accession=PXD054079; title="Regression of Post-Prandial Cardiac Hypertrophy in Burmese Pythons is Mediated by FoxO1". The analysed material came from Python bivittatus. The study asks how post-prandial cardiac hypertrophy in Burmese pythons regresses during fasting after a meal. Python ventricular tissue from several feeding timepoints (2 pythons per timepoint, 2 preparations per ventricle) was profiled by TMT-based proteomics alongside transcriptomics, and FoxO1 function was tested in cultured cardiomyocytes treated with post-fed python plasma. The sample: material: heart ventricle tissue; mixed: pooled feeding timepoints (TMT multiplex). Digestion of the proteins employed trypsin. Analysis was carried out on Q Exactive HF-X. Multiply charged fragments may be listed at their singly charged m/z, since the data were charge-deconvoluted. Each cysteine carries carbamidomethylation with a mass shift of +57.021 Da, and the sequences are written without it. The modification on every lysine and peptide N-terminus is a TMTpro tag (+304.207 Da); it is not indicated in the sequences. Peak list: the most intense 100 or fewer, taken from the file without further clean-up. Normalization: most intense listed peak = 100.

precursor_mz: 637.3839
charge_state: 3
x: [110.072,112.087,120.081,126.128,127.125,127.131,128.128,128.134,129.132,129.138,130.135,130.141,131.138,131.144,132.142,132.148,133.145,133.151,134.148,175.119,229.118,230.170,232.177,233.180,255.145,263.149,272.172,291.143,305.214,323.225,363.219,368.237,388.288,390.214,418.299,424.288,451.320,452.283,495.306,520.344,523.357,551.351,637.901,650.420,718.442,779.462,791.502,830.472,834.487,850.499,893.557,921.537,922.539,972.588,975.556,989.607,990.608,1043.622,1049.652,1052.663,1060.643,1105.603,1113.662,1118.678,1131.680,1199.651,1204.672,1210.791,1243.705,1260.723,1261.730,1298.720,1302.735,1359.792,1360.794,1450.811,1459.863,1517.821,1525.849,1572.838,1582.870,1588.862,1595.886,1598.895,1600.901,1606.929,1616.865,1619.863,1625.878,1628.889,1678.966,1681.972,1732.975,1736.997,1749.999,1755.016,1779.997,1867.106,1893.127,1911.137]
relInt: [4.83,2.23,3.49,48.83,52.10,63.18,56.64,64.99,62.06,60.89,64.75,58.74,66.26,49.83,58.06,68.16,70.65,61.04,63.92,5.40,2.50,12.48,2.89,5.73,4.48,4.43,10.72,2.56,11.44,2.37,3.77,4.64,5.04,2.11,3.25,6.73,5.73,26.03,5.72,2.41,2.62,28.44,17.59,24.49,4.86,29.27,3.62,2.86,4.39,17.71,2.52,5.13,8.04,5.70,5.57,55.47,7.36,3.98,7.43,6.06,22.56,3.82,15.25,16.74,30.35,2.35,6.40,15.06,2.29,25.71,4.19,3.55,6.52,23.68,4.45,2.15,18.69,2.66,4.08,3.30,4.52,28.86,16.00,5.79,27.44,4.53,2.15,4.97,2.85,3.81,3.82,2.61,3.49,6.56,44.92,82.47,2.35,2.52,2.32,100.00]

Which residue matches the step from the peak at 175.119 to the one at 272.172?
Observed 97.053, residue mass 97.053, matched to proline (P).

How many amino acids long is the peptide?
12 residues long.

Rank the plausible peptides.
FVVEAAPTSKPR (high, 99%)

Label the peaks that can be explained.
y1 +R at 175.119, y2 +P at 272.172, y4 +SK at 791.502, y6 +PT at 989.607, y6++ at 495.306, y7 +A at 1060.643, y8 +A at 1131.680, y9 +E at 1260.723, y10 +V at 1359.792, b1 +F at 452.283, b2 +V at 551.351, b3 +V at 650.420, b4 +E at 779.462, b5 +A at 850.499, b6 +A at 921.537, y2-NH3 at 255.145, y6-NH3 at 972.588, y7-NH3 at 1043.622, y8-H2O at 1113.662, y9-NH3 at 1243.705, a1 at 424.288, a2 at 523.357, internal PTSK at 718.442, R-NH3 immonium at 112.087, F immonium at 120.081, whole tag at 305.214, tag reporter at 126.128, tag reporter at 127.125, tag reporter at 127.131, tag reporter at 128.128, tag reporter at 128.134, tag reporter at 129.132, tag reporter at 129.138, tag reporter at 130.135, tag reporter at 130.141, tag reporter at 131.138, tag reporter at 131.144, tag reporter at 132.142, tag reporter at 132.148, tag reporter at 133.145, tag reporter at 133.151, tag reporter at 134.148, y6 isotope at 990.608, y9 isotope at 1261.730, y10 isotope at 1360.794